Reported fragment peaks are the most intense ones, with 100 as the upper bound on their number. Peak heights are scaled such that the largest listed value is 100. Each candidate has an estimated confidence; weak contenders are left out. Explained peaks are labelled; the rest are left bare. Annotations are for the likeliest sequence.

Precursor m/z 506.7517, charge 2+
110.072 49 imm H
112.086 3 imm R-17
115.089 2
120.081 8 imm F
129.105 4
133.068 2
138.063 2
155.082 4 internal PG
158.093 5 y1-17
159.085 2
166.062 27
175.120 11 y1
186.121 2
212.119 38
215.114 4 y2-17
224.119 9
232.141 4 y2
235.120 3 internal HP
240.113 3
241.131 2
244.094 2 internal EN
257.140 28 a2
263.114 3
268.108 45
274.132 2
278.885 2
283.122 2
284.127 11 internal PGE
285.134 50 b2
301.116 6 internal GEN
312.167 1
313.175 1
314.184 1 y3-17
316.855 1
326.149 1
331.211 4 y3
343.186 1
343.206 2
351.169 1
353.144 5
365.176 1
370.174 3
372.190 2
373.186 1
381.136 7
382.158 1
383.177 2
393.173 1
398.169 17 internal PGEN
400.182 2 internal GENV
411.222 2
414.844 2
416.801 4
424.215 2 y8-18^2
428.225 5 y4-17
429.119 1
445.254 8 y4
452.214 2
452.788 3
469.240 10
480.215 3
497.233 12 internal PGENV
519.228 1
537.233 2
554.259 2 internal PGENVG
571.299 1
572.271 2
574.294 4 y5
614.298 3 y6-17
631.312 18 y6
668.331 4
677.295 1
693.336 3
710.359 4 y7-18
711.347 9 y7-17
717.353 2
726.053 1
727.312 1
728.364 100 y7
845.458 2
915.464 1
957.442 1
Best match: FHPGENVGR
Conf.: firm, 99%
Mods: none | Formula: C44H65N15O13 | Theoretical neutral mass: 1011.4886 Da | Precursor mass error: +0.2 ppm | Backbone bonds with an ion: 7 of 8 | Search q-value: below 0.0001 | Precursor neutral mass: 1011.489 Da

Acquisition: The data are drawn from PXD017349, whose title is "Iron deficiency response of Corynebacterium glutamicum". Source species: Corynebacterium glutamicum ATCC 13032. Experimental condition: strain: ATCC 13032; genotype: wild type; material: cells; medium: glucose minimal medium; time: late exponential phase; treatment: regular iron; dose: 36 µM iron. Proteolysis was carried out with trypsin. Instrument of acquisition: TripleTOF 6600.